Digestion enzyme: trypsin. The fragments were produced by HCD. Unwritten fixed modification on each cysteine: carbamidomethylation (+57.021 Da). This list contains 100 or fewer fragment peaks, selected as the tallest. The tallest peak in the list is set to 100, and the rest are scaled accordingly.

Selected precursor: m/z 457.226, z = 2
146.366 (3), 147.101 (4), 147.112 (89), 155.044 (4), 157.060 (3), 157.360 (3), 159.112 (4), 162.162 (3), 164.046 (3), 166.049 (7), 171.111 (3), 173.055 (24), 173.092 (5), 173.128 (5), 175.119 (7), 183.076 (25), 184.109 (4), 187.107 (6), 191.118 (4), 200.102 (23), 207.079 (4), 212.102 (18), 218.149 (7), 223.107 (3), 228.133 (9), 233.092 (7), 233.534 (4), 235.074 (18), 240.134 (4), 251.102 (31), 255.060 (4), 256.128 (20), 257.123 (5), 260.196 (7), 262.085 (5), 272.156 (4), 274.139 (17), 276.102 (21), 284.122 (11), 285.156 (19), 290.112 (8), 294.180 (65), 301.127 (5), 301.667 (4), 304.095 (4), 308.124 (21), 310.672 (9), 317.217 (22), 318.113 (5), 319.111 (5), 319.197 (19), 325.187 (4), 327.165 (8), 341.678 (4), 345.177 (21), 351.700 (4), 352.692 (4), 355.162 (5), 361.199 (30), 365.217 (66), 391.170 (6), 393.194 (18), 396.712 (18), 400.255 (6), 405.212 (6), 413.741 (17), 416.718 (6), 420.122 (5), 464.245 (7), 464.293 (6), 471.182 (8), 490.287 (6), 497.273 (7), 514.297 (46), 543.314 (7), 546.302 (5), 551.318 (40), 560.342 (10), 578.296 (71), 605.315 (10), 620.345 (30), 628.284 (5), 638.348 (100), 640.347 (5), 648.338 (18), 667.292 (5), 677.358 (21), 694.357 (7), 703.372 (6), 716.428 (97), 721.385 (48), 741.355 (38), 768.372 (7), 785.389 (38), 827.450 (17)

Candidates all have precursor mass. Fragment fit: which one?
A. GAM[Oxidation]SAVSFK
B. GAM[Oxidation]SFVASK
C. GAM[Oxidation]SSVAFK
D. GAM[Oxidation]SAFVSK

Choice C (GAM[Oxidation]SSVAFK). A count of matched b and y ions gives 7 for A, 6 for B, 9 for C and 6 for D.

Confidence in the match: very strong
Explained peaks:
ion	m/z
y1	147.11
y2	294.18
y3	365.22
y4	464.29
y5	551.32
y6	638.35
y7	785.39
y7 2+	393.19
b3	276.10
y6-H2O	620.35
y6-H2O 2+	310.67
y7-CH4SO	721.39
y7-CH4SO 2+	361.20
b3-CH4SO	212.10
SSV-H2O internal	256.13
SSV internal	274.14
SSVA internal	345.18
SVAF internal	405.21